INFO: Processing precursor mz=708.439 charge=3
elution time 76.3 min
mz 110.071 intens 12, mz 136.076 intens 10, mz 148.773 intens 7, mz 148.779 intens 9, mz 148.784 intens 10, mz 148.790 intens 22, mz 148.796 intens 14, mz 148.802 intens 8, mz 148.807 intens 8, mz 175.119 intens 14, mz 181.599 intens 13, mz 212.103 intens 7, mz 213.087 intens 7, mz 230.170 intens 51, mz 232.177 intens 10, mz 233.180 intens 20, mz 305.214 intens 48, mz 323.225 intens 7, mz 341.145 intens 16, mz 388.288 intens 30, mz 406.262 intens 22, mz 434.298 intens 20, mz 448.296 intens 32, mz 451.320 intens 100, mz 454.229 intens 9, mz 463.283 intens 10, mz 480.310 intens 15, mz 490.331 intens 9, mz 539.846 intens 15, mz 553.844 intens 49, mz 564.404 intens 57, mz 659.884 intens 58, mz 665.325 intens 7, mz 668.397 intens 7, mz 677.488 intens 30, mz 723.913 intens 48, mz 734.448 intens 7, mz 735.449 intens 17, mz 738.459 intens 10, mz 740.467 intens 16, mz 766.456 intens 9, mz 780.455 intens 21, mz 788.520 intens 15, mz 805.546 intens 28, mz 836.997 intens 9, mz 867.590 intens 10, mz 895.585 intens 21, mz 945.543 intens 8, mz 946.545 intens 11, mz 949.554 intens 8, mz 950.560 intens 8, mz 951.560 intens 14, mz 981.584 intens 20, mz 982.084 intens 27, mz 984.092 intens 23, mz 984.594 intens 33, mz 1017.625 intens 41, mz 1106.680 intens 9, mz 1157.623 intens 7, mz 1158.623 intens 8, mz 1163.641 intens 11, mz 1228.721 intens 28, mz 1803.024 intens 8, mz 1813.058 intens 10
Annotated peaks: 212.103 int(PN) | 213.087 int(PD) | 305.214 whole tag | 341.145 int(PDQ) | 406.262 b1 | 448.296 b3^2 | 451.320 y1 | 454.229 int(PDQL) | 463.283 b2 | 490.331 int(GK(+304.21)) | 553.844 b5^2 | 564.404 y2 | 659.884 b7^2 | 665.325 int(PNPDQL) | 677.488 y3 | 723.913 b8^2 | 780.455 b9^2 | 788.520 y4-NH3 | 805.546 y4 | 836.997 b10^2 | 867.590 a3 | 895.585 b3 | 1017.625 y6 | 1106.680 b5 | 1228.721 y8
Call: (+304.21)-TGK(+304.21)PNPDQLLK(+304.21) (near certain)
Matched intensity: 55%
Precursor neutral mass: 2122.295 Da
Residues whose order the peaks leave open: P4-N5, P6-D7

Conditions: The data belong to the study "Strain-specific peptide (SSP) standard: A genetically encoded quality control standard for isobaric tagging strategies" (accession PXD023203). The sample derives from Mus musculus. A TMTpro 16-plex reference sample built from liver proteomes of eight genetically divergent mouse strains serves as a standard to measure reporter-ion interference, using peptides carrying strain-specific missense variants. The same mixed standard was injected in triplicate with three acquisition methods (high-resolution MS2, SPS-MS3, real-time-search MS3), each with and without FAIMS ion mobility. Conditions of this sample: material: liver; mixed channels: liver from 8 mouse strains (129S1/SvImJ, A/J, C57BL/6J, CAST/EiJ, NOD/ShiLtJ, NZO/HlLtJ, PWK/PhJ, WSB/EiJ). The proteins had been digested by trypsin. Fragmentation by HCD; spectra measured on Orbitrap Eclipse.